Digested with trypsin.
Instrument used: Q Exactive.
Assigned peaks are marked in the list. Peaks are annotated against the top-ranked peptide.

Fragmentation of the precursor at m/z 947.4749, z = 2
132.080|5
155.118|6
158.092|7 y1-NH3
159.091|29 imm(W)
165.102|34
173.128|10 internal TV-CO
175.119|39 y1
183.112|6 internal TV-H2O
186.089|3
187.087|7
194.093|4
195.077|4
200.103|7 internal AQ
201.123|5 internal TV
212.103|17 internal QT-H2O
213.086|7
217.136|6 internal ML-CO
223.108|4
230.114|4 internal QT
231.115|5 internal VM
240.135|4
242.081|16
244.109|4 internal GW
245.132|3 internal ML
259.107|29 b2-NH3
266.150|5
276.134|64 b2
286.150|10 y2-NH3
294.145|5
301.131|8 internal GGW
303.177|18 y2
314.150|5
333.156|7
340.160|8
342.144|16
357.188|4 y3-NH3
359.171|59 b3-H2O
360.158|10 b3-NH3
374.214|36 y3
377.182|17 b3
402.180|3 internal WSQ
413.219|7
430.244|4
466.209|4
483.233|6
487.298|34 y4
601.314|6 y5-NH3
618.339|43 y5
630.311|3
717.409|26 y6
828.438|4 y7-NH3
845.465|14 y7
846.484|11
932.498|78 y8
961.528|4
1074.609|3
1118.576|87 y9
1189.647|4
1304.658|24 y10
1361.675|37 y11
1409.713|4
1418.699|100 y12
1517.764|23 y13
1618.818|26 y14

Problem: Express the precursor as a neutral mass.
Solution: That works out to 1892.935 Da: (m/z − 1.00728) × 2.

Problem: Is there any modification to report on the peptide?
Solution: No reportable modification.

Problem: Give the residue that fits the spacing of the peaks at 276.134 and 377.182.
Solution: The gap amounts to 101.048; the matching residue is threonine (T) at residue mass 101.048.

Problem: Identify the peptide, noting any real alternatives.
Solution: FQTVGGWWSQVMLAQR
Probability correct: 99%

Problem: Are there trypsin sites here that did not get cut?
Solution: Zero missed sites.